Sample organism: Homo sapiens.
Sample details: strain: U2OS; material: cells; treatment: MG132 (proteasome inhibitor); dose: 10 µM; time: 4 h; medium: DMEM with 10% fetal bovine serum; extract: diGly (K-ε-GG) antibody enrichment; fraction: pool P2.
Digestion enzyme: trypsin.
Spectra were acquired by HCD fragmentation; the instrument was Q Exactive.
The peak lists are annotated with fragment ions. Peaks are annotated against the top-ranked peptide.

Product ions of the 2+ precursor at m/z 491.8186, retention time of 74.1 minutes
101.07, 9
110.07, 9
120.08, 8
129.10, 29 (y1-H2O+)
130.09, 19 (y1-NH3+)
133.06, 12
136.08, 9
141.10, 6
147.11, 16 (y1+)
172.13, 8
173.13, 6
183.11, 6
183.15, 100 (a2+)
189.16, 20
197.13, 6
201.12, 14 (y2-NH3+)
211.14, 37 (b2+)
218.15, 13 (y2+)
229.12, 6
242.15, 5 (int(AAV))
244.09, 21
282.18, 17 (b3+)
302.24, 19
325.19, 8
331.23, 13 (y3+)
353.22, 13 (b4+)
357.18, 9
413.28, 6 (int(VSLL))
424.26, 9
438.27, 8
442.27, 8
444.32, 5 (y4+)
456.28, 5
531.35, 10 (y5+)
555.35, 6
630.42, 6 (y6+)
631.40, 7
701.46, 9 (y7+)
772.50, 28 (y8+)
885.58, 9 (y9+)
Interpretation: PLAAVSLLAK
Confidence in the match: 0.99
Modifications: none
Calculated monoisotopic mass: 981.6223 Da
Bonds covered: 9 of 9
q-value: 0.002
Protein: Peroxisome proliferator-activated receptor gamma coactivator-related protein 1 (PPRC1, Q5VV67)
Residues: 1241-1250
Species: Homo sapiens